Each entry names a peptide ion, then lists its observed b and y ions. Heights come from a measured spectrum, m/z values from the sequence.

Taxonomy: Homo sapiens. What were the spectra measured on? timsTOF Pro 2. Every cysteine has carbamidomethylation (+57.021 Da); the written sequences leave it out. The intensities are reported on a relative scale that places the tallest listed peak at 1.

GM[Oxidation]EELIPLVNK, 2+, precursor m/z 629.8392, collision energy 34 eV
1054.614 [0.17] y9
998.523 [0.09] b9
925.572 [0.13] y8
899.454 [0.15] b8
796.529 [0.22] y7
689.317 [0.19] b6
683.445 [0.13] y6
576.233 [0.10] b5
570.361 [1.00] y5
473.308 [0.25] y4
463.149 [0.16] b4
360.224 [0.13] y3
334.107 [0.08] b3
261.156 [0.11] y2

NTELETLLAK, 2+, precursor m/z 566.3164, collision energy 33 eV
1017.583 [0.28] y9
916.535 [0.82] y8
787.492 [0.57] y7
674.408 [1.00] y6
545.366 [0.58] y5
444.318 [0.66] y4
345.140 [0.71] b3
331.234 [0.60] y3

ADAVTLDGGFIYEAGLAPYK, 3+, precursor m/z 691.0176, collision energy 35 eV
1011.515 [0.45] y9
947.447 [0.93] b10
848.451 [0.70] y8
800.378 [0.55] b9
719.409 [0.93] y7
648.372 [0.52] y6
458.225 [0.68] b5
407.229 [1.00] y3
357.177 [0.52] b4